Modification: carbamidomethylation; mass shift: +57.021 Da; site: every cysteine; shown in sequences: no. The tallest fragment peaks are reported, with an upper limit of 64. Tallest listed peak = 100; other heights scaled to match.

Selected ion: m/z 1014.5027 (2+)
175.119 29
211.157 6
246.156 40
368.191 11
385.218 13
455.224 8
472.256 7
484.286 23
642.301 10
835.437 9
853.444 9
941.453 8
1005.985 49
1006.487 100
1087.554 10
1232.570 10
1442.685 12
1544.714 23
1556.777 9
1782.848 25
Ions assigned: 175.119 = y(1) | 246.156 = y(2) | 368.191 = b(3)-NH3 | 385.218 = b(3) | 455.224 = y(4)-NH3 | 472.256 = y(4) | 484.286 = b(4) | 835.437 = y(8)-H2O | 853.444 = y(8) | 941.453 = b(8) | 1005.985 = parent-NH3 2+ | 1006.487 = parent-NH3 2+ 13C | 1087.554 = y(10) | 1232.570 = b(11) | 1544.714 = y(14) | 1782.848 = b(16)
Best match: RVEVPCAEAYGPLNPEAR
Estimated confidence: 0.99
Alternatives: none
Modified residues: only the fixed ones
Formula: C87H138N26O28S
Precursor mass error: +0.7 ppm
Matched intensity: 91%
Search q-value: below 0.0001
Source protein: Peptidyl-prolyl cis-trans isomerase (SPOA0438, Q5LKE3)
Residues: 60-77
Taxon: Ruegeria pomeroyi

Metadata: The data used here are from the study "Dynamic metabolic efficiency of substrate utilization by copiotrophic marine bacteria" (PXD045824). The study's record names Alteromonas macleodii and Ruegeria pomeroyi DSS-3. Experimental condition: strain: DSS-3; material: cells; medium: acetate. Peptides were produced with trypsin as the protease. Source instrument: Orbitrap Fusion.